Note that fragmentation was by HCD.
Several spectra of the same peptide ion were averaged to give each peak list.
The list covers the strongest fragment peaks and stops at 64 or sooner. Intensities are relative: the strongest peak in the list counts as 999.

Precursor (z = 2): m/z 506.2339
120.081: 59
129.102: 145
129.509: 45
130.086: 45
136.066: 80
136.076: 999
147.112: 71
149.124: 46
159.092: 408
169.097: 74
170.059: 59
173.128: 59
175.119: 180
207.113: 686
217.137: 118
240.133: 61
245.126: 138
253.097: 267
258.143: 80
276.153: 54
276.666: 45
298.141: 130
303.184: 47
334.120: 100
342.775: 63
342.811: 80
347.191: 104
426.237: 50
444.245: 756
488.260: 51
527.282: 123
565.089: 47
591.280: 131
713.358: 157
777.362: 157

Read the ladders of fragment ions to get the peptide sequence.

Neutral mass 1010.453 Da (precursor m/z 506.2339, 2+).

The y-ion series, read from the C-terminus, with a start of 19.018 (water plus a proton):
y1 147.112: +128.094 = K
y2 276.153: +129.041 = E
y3 347.191: +71.038 = A
y4 444.245: +97.054 = P
y5 591.280: +147.035 = M(+15.99)
y6 777.362: +186.082 = W
From the end of the y ladder to the whole peptide (MH+): 234.10 = a gap that may be A + Y, or F + S, or H + P (this step gives no order)

That gives {234.10}WM(ox)PAEK; these steps do not settle the rest.

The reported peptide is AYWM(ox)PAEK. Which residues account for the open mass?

AY accounts for the 234.10 gap (calc. 234.100).
Whole peptide: calculated 1010.453 Da, measured 1010.453.

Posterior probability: 0.99
Matched peaks:
129.102: y1-H2O
130.086: y1-NH3
136.076: immonium Y
147.112: y1
159.092: immonium W
169.097: int(PA)
207.113: a2
258.143: y2-H2O
276.153: y2
298.141: int(PAE)
334.120: int(WM(ox))
347.191: y3
426.237: y4-H2O
444.245: y4
527.282: y5-CH4SO
591.280: y5
713.358: y6-CH4SO
777.362: y6